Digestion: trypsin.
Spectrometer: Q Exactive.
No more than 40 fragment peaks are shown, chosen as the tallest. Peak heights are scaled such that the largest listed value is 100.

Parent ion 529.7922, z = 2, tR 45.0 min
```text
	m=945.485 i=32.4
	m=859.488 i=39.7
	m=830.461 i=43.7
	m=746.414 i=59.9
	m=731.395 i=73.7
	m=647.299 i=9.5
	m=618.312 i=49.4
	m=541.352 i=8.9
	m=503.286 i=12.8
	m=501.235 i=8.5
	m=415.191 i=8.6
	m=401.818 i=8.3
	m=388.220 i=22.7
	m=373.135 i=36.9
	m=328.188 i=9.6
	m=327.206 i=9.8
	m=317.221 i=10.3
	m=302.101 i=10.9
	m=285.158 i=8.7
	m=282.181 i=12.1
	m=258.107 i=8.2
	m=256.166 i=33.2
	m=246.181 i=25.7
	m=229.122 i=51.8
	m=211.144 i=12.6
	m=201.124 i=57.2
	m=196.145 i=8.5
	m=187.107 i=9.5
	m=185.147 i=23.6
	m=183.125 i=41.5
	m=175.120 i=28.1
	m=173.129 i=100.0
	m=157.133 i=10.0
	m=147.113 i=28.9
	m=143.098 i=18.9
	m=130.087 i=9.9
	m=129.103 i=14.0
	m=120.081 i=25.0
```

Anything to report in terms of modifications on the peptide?
The answer is no.

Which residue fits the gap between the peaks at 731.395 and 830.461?
It works out to 99.066, which fits valine (V) (residue mass 99.068).

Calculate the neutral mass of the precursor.
1057.570 Da, the result of (m/z minus 1.00728) times 2.

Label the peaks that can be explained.
147.113 is y1 | 246.181 is y2 | 317.221 is y3 | 503.286 is y5 | 618.312 is y6 | 731.395 is y7 | 830.461 is y8 | 945.485 is y9 | 229.122 is b2 | 328.188 is b3 | 129.103 is y1-H2O | 130.087 is y1-NH3 | 201.124 is a2 | 302.101 is internal DDA | 373.135 is internal DDAA

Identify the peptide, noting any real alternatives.
* LDVLDDAAVK - 0.99

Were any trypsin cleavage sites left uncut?
None.